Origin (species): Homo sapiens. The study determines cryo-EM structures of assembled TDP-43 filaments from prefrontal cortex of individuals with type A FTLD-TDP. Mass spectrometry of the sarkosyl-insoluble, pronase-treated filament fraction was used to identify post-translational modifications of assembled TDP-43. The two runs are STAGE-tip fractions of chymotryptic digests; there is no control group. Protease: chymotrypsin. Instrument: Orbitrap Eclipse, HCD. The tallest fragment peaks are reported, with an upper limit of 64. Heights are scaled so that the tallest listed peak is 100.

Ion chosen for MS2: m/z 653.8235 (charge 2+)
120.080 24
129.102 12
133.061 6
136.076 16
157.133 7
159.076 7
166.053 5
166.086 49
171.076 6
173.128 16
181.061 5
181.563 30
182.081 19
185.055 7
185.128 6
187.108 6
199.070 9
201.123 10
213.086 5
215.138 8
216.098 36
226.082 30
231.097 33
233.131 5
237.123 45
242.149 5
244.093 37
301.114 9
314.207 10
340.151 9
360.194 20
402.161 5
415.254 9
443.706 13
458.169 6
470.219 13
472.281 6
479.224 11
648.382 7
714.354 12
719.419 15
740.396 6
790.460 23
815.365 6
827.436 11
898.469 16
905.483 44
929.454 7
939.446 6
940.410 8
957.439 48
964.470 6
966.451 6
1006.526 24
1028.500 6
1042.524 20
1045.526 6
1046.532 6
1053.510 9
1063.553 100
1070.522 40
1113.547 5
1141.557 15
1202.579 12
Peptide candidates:
1. NEGTDAARAAIAF, 0.99
Mods: none; Chemical formula: C55H87N17O20; Calculated monoisotopic mass: 1305.6313 Da; Explained intensity: 64%; Bonds covered: 11 of 12; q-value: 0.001
Peak identities:
120.08	immonium F
157.13	internal AI-CO
159.08	internal GT
166.09	y1
185.13	internal AI
216.10	a2
226.08	b2-H2O
237.12	y2
244.09	b2
301.11	b3
402.16	b4
443.71	b9++
470.22	b10-H2O++
479.22	b10++
648.38	y6
719.42	y7
790.46	y8
815.37	b8
905.48	y9
940.41	b10-NH3
957.44	b10
1006.53	y10
1042.52	a11
1046.53	y11-NH3
1063.55	y11
1070.52	b11
1141.56	b12